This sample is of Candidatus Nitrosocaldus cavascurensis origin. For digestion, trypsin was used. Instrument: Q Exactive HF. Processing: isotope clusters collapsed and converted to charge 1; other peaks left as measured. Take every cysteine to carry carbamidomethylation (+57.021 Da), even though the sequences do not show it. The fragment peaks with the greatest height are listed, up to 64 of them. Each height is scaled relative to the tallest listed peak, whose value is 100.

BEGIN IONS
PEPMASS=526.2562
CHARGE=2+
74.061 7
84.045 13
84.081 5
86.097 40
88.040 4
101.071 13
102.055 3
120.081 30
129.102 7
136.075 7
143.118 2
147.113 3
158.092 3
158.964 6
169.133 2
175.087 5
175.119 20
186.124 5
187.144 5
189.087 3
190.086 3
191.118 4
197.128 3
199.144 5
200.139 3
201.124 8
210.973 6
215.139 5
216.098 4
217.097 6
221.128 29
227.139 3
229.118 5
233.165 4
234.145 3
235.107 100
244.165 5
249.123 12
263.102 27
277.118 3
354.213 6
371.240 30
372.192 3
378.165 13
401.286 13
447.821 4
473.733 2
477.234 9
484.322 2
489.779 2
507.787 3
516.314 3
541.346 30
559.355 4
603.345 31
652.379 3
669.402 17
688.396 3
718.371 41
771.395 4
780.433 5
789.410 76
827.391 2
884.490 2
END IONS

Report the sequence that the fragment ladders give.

Precursor m/z = 526.2562, charge = 2+, neutral mass = 1050.498 Da.

Starting from water plus a proton (19.018), the y series reads from the C-terminus:
y1 175.119: +156.101 = R
y3 401.286: +226.167 = a gap consistent with L/I + L/I
y4 516.314: +115.028 = D
y5 603.345: +87.031 = S
y6 718.371: +115.026 = D
y7 789.410: +71.039 = A
The gap from the last y ion to the whole peptide (MH+) is 262.10, which corresponds to a gap (could be D + F, or M + M, in either order)

The steps fix [gap 262.10]ADSD[gap 226.167]R, where a mass stands for residues that they leave open.

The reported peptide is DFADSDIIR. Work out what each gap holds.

DF accounts for the 262.10 gap (calc. 262.095).
II accounts for the 226.167 gap (calc. 226.168).
The whole peptide comes to 1050.498 Da, against 1050.498 measured.

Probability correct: 99%
Explained peaks:
235.107,a(2)
789.410,y(7)
718.371,y(6)
86.097,L/I immonium
603.345,y(5)
120.081,F immonium
263.102,b(2)
175.119,y(1)
401.286,y(3)
201.124,internal DI-CO
229.118,internal DI
88.040,a(1)
771.395,y(7)-H2O
516.314,y(4)
158.092,y(1)-NH3